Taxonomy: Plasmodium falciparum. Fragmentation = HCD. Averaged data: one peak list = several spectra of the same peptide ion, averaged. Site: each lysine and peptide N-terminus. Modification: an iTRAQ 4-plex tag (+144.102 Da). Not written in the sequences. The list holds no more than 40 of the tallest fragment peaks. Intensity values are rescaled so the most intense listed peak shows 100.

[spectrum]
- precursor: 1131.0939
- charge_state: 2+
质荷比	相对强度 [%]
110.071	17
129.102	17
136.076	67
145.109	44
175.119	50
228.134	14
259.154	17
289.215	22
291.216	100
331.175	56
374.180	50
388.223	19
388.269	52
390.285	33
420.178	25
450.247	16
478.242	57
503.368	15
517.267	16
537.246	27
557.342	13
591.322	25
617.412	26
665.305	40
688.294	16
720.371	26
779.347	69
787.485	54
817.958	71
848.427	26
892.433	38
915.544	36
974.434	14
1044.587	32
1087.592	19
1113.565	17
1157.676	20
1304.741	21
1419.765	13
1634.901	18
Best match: NDYQNIYNNTFLNLVK (prob. 0.99)
Elemental formula: C97[13C]6H157N25[15N]2O30; Share of listed intensity explained: 40%; Backbone bonds with an ion: 10 of 15; Residues the ladder does not order: Y7-L12
Explained peaks: y1 +K = 291.216, y2 +V = 390.285, y3 +L = 503.368, y4 +N = 617.412, b1 +N = 259.154, b2 +D = 374.180, b3 +Y = 537.246, b4 +Q = 665.305, b5 +N = 779.347, b6 +I = 892.433, immonium Y = 136.076, cleaved tag = 145.109